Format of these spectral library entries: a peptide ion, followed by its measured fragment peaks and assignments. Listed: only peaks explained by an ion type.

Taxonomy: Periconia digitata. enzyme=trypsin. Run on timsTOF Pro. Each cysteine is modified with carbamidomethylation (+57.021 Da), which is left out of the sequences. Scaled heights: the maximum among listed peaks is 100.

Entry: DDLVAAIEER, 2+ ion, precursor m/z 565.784
m/z:316.150 I:5 assignment:a3+; m/z:344.142 I:20 assignment:b3+; m/z:416.170 I:3 assignment:y3-NH3+; m/z:443.213 I:4 assignment:b4+; m/z:514.248 I:8 assignment:b5+;
m/z:546.281 I:9 assignment:y4+; m/z:557.262 I:8 assignment:precursor-NH3++; m/z:617.321 I:35 assignment:y5+; m/z:688.355 I:100 assignment:y6+; m/z:787.427 I:45 assignment:y7+;
m/z:900.516 I:15 assignment:y8+
Est. probability: 99%

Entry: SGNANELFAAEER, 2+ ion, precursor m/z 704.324
m/z:259.099 I:3 assignment:b3+; m/z:427.152 I:9 assignment:b5-NH3+; m/z:428.210 I:4 assignment:internal ANEL; m/z:433.198 I:12 assignment:y3+; m/z:444.182 I:6 assignment:b5+;
m/z:504.238 I:24 assignment:y4+; m/z:555.210 I:3 assignment:b6-H2O+; m/z:556.195 I:27 assignment:b6-NH3+; m/z:573.225 I:13 assignment:b6+; m/z:575.272 I:50 assignment:y5+;
m/z:668.295 I:3 assignment:b7-H2O+; m/z:669.281 I:14 assignment:b7-NH3+; m/z:695.311 I:9 assignment:precursor-H2O++; m/z:722.339 I:100 assignment:y6+; m/z:816.355 I:14 assignment:b8-NH3+;
m/z:833.379 I:9 assignment:b8+; m/z:835.429 I:72 assignment:y7+; m/z:887.385 I:10 assignment:b9-NH3+; m/z:904.410 I:4 assignment:b9+; m/z:946.461 I:5 assignment:y8-H2O+;
m/z:958.412 I:7 assignment:b10-NH3+; m/z:964.469 I:43 assignment:y8+; m/z:1078.515 I:33 assignment:y9+; m/z:1132.534 I:3 assignment:y10-NH3+; m/z:1149.553 I:15 assignment:y10+;
m/z:1407.641 I:95 assignment:precursor+
Est. probability: 99%

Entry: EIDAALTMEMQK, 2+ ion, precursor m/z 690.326
m/z:340.142 I:13 assignment:b3-H2O+; m/z:358.158 I:17 assignment:b3+; m/z:384.172 I:4 assignment:y6++; m/z:406.207 I:7 assignment:y3+; m/z:411.182 I:10 assignment:b4-H2O+;
m/z:429.195 I:4 assignment:b4+; m/z:472.235 I:7 assignment:a5+; m/z:482.218 I:26 assignment:b5-H2O+; m/z:500.234 I:25 assignment:b5+; m/z:535.256 I:12 assignment:y4+;
m/z:613.319 I:13 assignment:b6+; m/z:666.287 I:35 assignment:y5+; m/z:696.355 I:5 assignment:b7-H2O+; m/z:749.331 I:8 assignment:y6-H2O+; m/z:767.340 I:96 assignment:y6+;
m/z:880.418 I:100 assignment:y7+; m/z:951.456 I:76 assignment:y8+; m/z:1022.504 I:6 assignment:y9+; m/z:1137.523 I:77 assignment:y10+
Est. probability: 99%